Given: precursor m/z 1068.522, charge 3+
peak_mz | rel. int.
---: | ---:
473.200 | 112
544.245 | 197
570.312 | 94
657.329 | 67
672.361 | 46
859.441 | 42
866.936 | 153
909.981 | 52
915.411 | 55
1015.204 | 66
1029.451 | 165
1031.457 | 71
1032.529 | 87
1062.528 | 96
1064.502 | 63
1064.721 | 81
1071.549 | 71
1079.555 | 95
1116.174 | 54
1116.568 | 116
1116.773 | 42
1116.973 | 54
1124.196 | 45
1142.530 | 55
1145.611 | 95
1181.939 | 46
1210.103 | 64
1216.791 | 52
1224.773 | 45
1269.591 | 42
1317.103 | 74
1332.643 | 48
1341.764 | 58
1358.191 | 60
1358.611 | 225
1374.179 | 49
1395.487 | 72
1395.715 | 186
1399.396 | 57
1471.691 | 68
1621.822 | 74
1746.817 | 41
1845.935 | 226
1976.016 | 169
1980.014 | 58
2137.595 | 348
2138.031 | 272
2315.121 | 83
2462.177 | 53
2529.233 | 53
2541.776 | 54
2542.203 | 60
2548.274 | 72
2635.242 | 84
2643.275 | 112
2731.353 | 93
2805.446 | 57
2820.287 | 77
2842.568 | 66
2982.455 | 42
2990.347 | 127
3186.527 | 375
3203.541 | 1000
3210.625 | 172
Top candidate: VLDELTLSKTDLEM(ox)QIESLNEELAYM(diox)K
P(correct): 0.40
Measured neutral mass: 3202.544 Da
Fragment annotation: 473.200 is y3+; 544.245 is y4+; 570.312 is b5+; 657.329 is y5+; 866.936 is b15++; 915.411 is y7+; 1029.451 is y8+; 1062.528 is p-H2O+++; 1079.555 is b19-NH3++; 1142.530 is y9+; 1358.611 is y11+; 1374.179 is y23++; 1471.691 is y12+; 1746.817 is y14+; 1845.935 is b16+; 2315.121 is y19-H2O+; 2529.233 is b22-H2O+; 2643.275 is b23-NH3+; 2731.353 is b24+; 3203.541 is p+

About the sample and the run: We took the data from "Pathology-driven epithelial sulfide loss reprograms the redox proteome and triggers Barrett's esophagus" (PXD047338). The biological source of the sample is Homo sapiens. Recorded for this sample: material: esophageal biopsy. Proteolysis was carried out with trypsin. Data acquired on timsTOF Pro 2.